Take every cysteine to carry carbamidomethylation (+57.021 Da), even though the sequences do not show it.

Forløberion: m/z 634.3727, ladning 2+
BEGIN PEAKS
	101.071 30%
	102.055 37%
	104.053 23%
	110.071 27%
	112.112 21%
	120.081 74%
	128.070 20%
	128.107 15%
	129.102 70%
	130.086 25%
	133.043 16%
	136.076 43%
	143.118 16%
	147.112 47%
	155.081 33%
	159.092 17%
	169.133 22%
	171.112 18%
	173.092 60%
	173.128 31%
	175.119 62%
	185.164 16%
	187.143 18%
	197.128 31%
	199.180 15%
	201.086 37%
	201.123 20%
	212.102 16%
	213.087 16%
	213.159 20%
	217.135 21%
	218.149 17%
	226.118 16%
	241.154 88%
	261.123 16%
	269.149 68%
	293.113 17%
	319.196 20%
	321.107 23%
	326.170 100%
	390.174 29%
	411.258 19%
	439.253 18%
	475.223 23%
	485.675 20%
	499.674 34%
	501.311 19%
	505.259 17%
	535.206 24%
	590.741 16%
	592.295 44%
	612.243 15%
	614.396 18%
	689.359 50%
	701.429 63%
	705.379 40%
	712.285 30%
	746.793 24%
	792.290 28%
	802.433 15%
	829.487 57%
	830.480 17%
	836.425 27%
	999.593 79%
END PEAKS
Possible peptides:
- [+26.0157]-IEGLQSLVNLR	highly likely
PTMs: an acetaldehyde adduct on the N-terminus
Monoisotopic mass: 1266.7296 Da
Share of listed intensity explained: 34%
Cleavages seen: 7 of 10
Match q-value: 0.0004
Residues whose order the peaks leave open: I1-E2, V8-L10
Explained peaks:
BEGIN PEAKS
	101.071 30% immonium Q
	102.055 37% immonium E
	104.053 23% ?
	110.071 27% ?
	112.112 21% a1
	120.081 74% ?
	128.070 20% ?
	128.107 15% ?
	129.102 70% ?
	130.086 25% ?
	133.043 16% ?
	136.076 43% ?
	143.118 16% ?
	147.112 47% ?
	155.081 33% ?
	159.092 17% ?
	169.133 22% ?
	171.112 18% ?
	173.092 60% ?
	173.128 31% ?
	175.119 62% y1
	185.164 16% ?
	187.143 18% ?
	197.128 31% ?
	199.180 15% ?
	201.086 37% ?
	201.123 20% ?
	212.102 16% ?
	213.087 16% ?
	213.159 20% ?
	217.135 21% ?
	218.149 17% ?
	226.118 16% ?
	241.154 88% a2
	261.123 16% ?
	269.149 68% b2
	293.113 17% ?
	319.196 20% ?
	321.107 23% ?
	326.170 100% b3
	390.174 29% ?
	411.258 19% a4
	439.253 18% b4
	475.223 23% ?
	485.675 20% ?
	499.674 34% ?
	501.311 19% y4
	505.259 17% ?
	535.206 24% ?
	590.741 16% ?
	592.295 44% ?
	612.243 15% ?
	614.396 18% y5
	689.359 50% ?
	701.429 63% y6
	705.379 40% ?
	712.285 30% ?
	746.793 24% ?
	792.290 28% ?
	802.433 15% ?
	829.487 57% y7
	830.480 17% ?
	836.425 27% ?
	999.593 79% y9
END PEAKS

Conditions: The origin of the sample is Mus musculus. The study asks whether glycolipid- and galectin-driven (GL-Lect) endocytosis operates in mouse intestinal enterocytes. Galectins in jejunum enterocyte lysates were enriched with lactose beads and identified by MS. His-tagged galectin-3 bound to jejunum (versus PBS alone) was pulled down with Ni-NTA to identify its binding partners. The digestion used trypsin. Fragmented using HCD.